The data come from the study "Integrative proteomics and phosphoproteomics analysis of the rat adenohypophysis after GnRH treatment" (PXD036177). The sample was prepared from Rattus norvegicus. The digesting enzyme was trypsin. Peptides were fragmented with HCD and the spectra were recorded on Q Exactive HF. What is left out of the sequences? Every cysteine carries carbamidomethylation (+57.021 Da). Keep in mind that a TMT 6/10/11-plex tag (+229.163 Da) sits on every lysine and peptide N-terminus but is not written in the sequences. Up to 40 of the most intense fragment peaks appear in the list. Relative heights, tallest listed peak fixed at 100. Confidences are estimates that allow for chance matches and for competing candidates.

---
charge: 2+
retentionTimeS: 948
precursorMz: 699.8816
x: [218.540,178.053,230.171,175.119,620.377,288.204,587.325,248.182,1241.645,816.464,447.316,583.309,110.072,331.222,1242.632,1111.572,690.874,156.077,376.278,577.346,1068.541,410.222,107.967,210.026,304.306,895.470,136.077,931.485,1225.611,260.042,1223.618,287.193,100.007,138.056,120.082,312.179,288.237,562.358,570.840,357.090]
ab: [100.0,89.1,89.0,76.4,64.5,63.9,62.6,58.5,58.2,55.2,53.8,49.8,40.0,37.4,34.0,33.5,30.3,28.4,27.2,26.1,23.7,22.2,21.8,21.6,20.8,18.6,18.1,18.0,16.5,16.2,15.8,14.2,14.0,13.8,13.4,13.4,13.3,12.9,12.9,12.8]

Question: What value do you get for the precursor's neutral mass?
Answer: Neutral mass: 1397.749 Da; formula: (m/z − 1.00728) × 2.

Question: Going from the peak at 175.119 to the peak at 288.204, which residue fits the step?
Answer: Gap of 113.085 observed, consistent with residue mass 113.084 for leucine or isoleucine (L/I).

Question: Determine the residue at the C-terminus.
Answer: R, that is, arginine.

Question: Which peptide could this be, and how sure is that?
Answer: THDIAQSEIR (secure)

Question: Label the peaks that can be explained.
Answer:
* 175.119 = y1 +R
* 288.204 = y2 +I
* 816.464 = y7
* 931.485 = y8 +D
* 1068.541 = y9 +H
* 331.222 = b1 +T
* 583.309 = b3 +HD
* 895.470 = b6 +IAQ
* 1111.572 = b8 +SE
* 690.874 = precursor-H2O++
* 110.072 = imm. H
* 230.171 = tag ion